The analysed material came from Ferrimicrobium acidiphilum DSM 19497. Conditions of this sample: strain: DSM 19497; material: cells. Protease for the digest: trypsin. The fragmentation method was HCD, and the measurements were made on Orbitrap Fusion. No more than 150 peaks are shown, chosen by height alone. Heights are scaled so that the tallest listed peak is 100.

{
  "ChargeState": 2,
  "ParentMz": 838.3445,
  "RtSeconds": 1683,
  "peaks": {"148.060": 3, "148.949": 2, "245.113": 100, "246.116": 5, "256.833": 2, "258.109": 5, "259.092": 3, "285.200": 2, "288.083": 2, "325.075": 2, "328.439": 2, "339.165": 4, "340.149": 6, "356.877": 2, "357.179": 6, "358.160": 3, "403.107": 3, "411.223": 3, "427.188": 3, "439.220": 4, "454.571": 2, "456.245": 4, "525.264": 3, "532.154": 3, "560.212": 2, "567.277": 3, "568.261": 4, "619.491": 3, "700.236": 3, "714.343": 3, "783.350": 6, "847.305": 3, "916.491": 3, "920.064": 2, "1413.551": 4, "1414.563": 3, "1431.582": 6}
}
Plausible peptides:
#1 QEVVEESVDGDDEPE (0.90)
Elemental formula: C67H102N16O34
Calculated mass: 1674.6744 Da
Precursor error: +0.0 ppm
Matched intensity: 80%
Fragment annotation: 148.060 [y(1)]; 245.113 [y(2)]; 258.109 [b(2)]; 357.179 [b(3)]; 456.245 [b(4)]; 714.343 [b(6)]; 1431.582 [b(13)]; 339.165 [b(3)-H2O]; 340.149 [b(3)-NH3]; 439.220 [b(4)-NH3]; 567.277 [b(5)-H2O]; 568.261 [b(5)-NH3]; 783.350 [b(7)-H2O]; 1413.551 [b(13)-H2O]; 259.092 [int EE]; 288.083 [int DGD]; 358.160 [int VEE]; 403.107 [int DGDD]; 246.116 [y(2) isotope]; 1414.563 [b(13)-H2O isotope]